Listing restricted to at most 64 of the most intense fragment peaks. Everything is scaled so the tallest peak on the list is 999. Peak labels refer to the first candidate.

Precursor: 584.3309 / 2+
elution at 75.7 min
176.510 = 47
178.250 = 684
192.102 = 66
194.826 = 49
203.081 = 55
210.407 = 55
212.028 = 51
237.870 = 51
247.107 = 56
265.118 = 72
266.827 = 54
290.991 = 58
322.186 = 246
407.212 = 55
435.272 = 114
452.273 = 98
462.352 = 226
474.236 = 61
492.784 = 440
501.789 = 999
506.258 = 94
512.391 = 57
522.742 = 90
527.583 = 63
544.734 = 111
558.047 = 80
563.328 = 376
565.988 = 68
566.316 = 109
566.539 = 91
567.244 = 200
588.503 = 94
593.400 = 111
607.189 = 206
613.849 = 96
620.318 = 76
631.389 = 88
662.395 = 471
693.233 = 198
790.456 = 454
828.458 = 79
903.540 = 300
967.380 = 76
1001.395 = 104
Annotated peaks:
mz,ion
501.789,b8++
662.395,y5
790.456,y6
492.784,b8-H2O++
563.328,y4
903.540,y7
322.186,y2
435.272,y3
452.273,y7++
506.258,b4
828.458,b7-H2O
265.118,b2
247.107,b2-H2O
Plausible peptides:
1. YTIQVQLRF (prob. 0.99)
Modifications: none
Molecular formula: C55H86N14O14
Monoisotopic mass: 1166.6448 Da
Precursor mass error: +2.1 ppm
Intensity explained: 53%
Cleavages seen: 7 of 8
From protein: E3 SUMO-protein ligase PIAS3 (PIAS3, Q9Y6X2)
Measured neutral mass: 1166.647 Da

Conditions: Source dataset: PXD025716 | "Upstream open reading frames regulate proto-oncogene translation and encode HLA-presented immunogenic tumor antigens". The biological source of the sample is Homo sapiens. These peptides were analyzed without prior protease digestion. The peptide ions were fragmented by CID.